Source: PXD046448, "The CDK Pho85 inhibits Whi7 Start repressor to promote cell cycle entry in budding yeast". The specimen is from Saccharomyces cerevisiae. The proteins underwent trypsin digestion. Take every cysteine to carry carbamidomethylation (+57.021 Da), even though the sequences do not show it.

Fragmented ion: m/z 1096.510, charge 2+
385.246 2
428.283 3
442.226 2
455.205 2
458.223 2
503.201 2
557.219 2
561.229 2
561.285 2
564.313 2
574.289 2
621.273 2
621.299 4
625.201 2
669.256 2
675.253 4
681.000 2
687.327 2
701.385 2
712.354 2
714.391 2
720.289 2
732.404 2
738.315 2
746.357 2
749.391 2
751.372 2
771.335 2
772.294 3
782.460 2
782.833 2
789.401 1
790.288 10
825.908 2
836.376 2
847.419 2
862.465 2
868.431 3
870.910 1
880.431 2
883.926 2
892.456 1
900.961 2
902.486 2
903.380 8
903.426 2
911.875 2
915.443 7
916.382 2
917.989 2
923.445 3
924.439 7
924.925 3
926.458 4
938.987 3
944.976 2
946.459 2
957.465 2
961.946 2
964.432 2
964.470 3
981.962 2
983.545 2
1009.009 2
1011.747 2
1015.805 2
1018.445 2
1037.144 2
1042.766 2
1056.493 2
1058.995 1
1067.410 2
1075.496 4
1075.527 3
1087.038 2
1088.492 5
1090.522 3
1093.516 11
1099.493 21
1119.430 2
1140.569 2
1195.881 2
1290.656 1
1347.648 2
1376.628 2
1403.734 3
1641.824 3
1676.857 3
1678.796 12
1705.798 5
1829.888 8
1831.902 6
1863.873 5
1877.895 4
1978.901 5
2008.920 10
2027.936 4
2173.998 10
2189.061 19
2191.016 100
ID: TELNYKNTEPVLDSDGSYF (confidence 0.99)
Modifications: none | Intensity explained: 21% | Bond coverage: 10 of 18 | Measured neutral mass: 2191.005 Da | Order not shown by the fragments: T1-L3, N7-T8, P10-V11, S14-S17, Y18-F19
Annotation:
675.253	y6+
790.288	y7+
903.380	y8+
1099.493	y10+
924.925	y16++
458.223	b4+
621.299	b5+
749.391	b6+
964.470	b8+
1093.516	b9+
1863.873	b17+
946.459	b8-H2O+
1075.496	b9-H2O+
923.445	b17-H2O++
2008.920	b18-H2O+